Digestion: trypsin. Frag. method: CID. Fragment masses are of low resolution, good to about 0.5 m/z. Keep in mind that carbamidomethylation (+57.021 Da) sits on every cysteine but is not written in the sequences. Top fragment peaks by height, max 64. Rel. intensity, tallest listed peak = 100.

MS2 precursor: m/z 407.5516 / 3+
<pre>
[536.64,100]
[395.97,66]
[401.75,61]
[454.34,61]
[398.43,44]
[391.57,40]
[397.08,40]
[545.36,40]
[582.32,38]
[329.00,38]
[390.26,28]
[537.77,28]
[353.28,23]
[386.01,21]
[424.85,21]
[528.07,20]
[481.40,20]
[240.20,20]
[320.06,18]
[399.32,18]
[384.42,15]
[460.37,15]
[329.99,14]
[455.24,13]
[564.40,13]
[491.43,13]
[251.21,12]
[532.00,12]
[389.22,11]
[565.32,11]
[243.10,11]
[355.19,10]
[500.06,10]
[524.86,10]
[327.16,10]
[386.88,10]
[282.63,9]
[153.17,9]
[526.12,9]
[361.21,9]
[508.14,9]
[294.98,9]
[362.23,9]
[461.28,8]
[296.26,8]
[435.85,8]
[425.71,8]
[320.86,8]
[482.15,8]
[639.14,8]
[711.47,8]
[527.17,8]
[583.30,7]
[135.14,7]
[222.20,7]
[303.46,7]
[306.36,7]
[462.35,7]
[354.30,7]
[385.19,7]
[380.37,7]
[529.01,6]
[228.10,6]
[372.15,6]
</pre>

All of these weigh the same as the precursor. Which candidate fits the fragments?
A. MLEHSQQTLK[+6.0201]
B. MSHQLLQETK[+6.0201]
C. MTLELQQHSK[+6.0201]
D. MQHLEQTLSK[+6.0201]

Answer: D
Tally of matched b and y ions: 2 for A, 4 for B, 4 for C and 14 for D.

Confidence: 0.99
Ions assigned:
mz,ion
135.14,y1-H2O
153.17,y1
222.20,y2-H2O
240.20,y2
243.10,b2-NH3
353.28,y3
354.30,y3 M+1
384.42,b6(2+)
401.75,precursor-H2O(3+)
454.34,y4
455.24,y4 M+1
481.40,y8(2+)
491.43,b8(2+)
545.36,y9(2+)
582.32,y5
583.30,y5 M+1
711.47,y6